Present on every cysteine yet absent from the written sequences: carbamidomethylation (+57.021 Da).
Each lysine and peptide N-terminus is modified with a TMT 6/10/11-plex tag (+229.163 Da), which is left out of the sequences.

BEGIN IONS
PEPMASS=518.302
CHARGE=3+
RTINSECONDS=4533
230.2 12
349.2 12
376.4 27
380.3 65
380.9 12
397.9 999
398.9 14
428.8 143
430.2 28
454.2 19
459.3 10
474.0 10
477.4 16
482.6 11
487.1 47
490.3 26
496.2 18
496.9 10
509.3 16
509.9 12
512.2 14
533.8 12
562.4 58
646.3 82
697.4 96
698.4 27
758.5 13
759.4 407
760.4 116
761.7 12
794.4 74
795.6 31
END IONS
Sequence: VSTELPPIGPGTR
Conf.: 90%
Other possibilities: none close
Theoretical neutral mass: 1551.8823 Da
Intensity explained: 89%
Order not shown by the fragments: V1-E4, P7-I8, P10-R13
What each peak is:
- 430.2: y4
- 487.1: y5
- 697.4: y7
- 794.4: y8
- 397.9: y8^2
- 646.3: b4
- 759.4: b5
- 380.3: b5^2
- 428.8: b6^2
- 562.4: b9^2
- 698.4: y7+i
- 760.4: b5+i
- 795.6: y8+i

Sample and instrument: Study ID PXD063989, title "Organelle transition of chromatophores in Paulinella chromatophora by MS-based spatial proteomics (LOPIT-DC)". The sample originates from Paulinella chromatophora. Sample conditions: material: cells; channels: 10 differential centrifugation fractions plus whole cell lysate. The proteins underwent trypsin digestion. The instrument was Orbitrap Fusion Lumos, and the fragmentation method was CID. Fragment tolerance: 0.5 m/z.